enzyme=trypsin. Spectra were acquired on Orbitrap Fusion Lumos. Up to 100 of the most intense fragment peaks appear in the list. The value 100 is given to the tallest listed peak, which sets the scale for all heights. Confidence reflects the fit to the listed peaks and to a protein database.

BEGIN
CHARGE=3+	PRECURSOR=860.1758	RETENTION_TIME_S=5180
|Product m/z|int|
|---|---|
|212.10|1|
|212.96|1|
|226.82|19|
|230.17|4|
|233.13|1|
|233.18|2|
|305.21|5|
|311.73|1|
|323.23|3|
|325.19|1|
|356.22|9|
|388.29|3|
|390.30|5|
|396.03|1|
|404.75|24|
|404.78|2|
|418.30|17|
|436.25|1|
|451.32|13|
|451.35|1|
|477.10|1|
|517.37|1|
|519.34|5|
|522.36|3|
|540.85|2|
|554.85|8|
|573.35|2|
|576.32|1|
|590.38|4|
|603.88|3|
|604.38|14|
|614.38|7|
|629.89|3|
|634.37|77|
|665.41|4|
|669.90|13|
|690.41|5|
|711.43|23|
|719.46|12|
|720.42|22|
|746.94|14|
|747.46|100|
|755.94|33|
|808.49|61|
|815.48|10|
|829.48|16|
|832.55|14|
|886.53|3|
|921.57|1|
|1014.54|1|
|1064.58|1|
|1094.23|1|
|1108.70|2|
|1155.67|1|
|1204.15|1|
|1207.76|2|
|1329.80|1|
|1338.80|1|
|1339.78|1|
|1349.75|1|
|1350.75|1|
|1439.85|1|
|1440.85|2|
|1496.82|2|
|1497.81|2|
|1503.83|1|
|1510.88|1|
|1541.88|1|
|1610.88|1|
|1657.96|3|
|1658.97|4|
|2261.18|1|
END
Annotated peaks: y(1) +K(tmtpro) at 451.32, y(2) +Y at 614.38, y(3) +P at 711.43, y(3)^2 at 356.22, y(4) +P at 808.49, y(4)^2 at 404.75, y(5) +I at 921.57, b(1) +(tmtpro)-L at 418.30, b(4)^2 +K(tmtpro)EE at 554.85, b(5) +V at 1207.76, b(5)^2 at 604.38, b(6) +M at 1338.80, b(6)^2 at 669.90, b(7) +T at 1439.85, b(7)^2 at 720.42, b(8) +A at 1510.88, b(8)^2 at 755.94, b(9) +F at 1657.96, b(9)^2 at 829.48, b(8)-18^2 at 746.94, a(1) at 390.30, cleaved tag at 305.21, b(7)+i at 1440.85, b(9)+i at 1658.97
Putative peptide: (tmtpro)-LK(tmtpro)EEVMTAFIPPYK(tmtpro) (0.99)
PTMs: a TMTpro tag on the N-terminus, a TMTpro tag on K2 and a TMTpro tag on K14 | Molecular formula: C103[13C]21H199N19[15N]6O30S | Intensity explained: 49% | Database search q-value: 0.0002 | Neutral mass: 2577.506 Da | Order not shown by the fragments: K2-E4